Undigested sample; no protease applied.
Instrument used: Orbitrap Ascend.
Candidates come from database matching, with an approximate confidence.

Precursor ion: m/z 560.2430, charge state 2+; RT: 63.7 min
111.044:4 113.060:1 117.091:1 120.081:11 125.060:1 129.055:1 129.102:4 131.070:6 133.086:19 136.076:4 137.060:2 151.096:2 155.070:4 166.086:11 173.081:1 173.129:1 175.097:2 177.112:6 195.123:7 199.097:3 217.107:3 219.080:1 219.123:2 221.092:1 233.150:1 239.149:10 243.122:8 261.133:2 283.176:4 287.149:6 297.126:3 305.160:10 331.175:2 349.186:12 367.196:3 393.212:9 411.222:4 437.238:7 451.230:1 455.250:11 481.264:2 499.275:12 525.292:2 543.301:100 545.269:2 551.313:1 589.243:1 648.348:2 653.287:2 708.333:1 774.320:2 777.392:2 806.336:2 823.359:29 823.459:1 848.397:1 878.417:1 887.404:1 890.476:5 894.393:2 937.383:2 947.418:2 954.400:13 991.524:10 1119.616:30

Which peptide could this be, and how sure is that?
{"KQSNSYDMF": "99%"}

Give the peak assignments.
{"120.08": "imm F", "136.08": "imm Y", "166.09": "y(1)", "239.15": "b(2)-H2O", "297.13": "y(2)", "545.27": "b(5)", "708.33": "b(6)", "806.34": "b(7)-NH3", "823.36": "b(7)", "954.40": "b(8)"}

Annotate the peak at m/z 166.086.
Peak m/z 166.086 -> y(1): the last residue (F), charge 1+.

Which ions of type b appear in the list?
b5, b6, b7 and b8.

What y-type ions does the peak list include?
y1 and y2.